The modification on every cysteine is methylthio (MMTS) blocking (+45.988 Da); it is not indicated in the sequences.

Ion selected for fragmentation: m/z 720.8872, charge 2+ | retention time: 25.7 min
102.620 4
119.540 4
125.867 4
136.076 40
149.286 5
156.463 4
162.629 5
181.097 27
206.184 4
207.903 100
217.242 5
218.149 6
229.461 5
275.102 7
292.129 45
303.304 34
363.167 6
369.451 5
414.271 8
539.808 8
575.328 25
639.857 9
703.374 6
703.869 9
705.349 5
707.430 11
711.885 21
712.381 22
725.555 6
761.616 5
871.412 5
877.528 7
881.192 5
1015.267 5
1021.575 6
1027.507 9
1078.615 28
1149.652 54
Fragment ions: 218.149: y(2)+ +AK; 414.271: y(4)+ +PV; 707.430: y(6)+ +HR; 877.528: y(8)+ +GI; 1078.615: y(11)+ +GGS; 539.808: y(11)++; 1149.652: y(12)+ +A; 575.328: y(12)++; 292.129: b(2)+ +YQ; 363.167: b(3)+ +A; 871.412: b(9)+; 1027.507: b(10)+ +R; 275.102: b(2)-NH3+; 711.885: p-H2O++; 712.381: p-NH3++; 136.076: imm(Y)
Sequence: YQAGGSGIHRPVAK
Conf.: almost certain, 99%
Modifications: none | Monoisotopic mass: 1439.7633 Da | Matched intensity: 53% | Cleavages seen: 7 of 13 | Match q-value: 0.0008 | Protein: RRP12-like protein (Rrp12, Q6P5B0)

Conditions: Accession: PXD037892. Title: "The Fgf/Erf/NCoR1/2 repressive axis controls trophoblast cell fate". Sampled organism(s): Mus musculus. The sample: strain: TSGFP trophoblast stem cell line; material: trophoblast stem cells; genotype: Tbl1x-3xFlag overexpression; treatment: PD0325901; dose: 3 µM; extract: anti-FLAG co-immunoprecipitation of nuclear extract, on-bead digest; method: Q Exactive HF. The proteins had been digested by trypsin. The peptide ions were fragmented by HCD.